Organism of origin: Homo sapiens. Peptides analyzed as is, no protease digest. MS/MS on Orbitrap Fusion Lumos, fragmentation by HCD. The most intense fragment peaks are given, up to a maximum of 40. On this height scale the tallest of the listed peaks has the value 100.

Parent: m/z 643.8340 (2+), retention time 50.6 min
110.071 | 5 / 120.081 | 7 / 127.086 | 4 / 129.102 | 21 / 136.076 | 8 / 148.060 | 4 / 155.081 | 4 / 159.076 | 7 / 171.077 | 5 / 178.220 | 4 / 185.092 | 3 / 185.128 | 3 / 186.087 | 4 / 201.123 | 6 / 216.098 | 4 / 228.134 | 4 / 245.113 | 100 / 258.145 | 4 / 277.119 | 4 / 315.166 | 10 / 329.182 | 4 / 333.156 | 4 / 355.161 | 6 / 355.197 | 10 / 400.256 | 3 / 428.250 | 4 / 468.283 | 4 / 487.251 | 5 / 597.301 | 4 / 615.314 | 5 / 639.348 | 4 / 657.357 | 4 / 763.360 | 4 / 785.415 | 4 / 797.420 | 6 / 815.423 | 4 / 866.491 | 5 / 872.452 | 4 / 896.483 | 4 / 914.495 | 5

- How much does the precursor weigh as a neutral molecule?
  Applying (m/z − 1.00728) × 2 yields 1285.653 Da.

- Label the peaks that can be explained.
  148.060 (y1) | 159.076 (b2) | 228.134 (internal QV) | 245.113 (y2) | 258.145 (b3) | 315.166 (b4) | 329.182 (internal TQV) | 355.161 (y3-H2O) | 400.256 (a5) | 428.250 (b5) | 797.420 (b9-H2O) | 815.423 (b9) | 896.483 (b10-H2O) | 914.495 (b10)

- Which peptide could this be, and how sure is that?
    SAVGIGTTQVQPE (almost certain, 99%)

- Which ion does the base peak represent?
  m/z 245.113 = y2; the last 2 residues (PE), charge 1+.

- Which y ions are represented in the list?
  y1 and y2.